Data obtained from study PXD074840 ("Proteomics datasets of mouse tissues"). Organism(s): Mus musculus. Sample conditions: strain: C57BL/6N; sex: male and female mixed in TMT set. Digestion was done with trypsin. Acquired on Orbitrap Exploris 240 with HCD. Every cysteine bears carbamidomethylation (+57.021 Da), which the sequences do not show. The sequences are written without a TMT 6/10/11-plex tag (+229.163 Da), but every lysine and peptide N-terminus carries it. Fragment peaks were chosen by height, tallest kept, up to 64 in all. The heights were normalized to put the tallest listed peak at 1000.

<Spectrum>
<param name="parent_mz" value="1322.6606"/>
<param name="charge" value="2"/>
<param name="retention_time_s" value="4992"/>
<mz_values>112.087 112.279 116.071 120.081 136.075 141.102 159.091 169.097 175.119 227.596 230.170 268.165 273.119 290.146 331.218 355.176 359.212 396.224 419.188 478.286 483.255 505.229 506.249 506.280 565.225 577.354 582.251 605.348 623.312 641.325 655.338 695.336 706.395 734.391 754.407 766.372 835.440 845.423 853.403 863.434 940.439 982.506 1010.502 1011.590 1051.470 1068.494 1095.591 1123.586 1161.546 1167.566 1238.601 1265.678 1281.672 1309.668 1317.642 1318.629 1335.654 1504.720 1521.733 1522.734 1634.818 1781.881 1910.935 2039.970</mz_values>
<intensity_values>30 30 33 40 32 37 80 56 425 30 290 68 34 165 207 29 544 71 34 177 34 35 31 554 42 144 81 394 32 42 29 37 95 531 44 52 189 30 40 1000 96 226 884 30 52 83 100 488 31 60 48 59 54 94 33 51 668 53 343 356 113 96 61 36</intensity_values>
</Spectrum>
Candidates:
* EFVEEFIWPAVQSSALYEDR | 0.99
Chemical formula: C120[13C]4H179N26[15N]O37; Precursor error: +0.3 ppm; Matched intensity: 96%; Protein: Argininosuccinate synthase (Ass1, P16460); Protein positions: 67-86; Protein's organism: Mus musculus; Residues the ladder does not order: none
Fragment annotation: 175.119: y1; 290.146: y2; 419.188: y3; 582.251: y4; 695.336: y5; 766.372: y6; 853.403: y7; 940.439: y8; 1068.494: y9; 1167.566: y10; 1238.601: y11; 1335.654: y12; 1521.733: y13; 1634.818: y14; 1781.881: y15; 1910.935: y16; 2039.970: y17; 359.212: b1; 506.280: b2; 605.348: b3; 734.391: b4; 863.434: b5; 1010.502: b6; 1123.586: b7; 1309.668: b8; 273.119: y2-NH3; 565.225: y4-NH3; 1051.470: y9-NH3; 1317.642: y12-H2O; 1318.629: y12-NH3; 845.423: b5-H2O; 331.218: a1; 478.286: a2; 577.354: a3; 706.395: a4; 835.440: a5; 982.506: a6; 1095.591: a7; 1281.672: a8; 141.102: internal PA-CO; 169.097: internal PA; 268.165: internal PAV; 355.176: internal WPA; 396.224: internal PAVQ; 483.255: internal PAVQS; 505.229: internal FVEE; 112.087: imm. R-NH3; 120.081: imm. F; 136.075: imm. Y; 159.091: imm. W; 230.170: whole tag; 1522.734: y13 isotope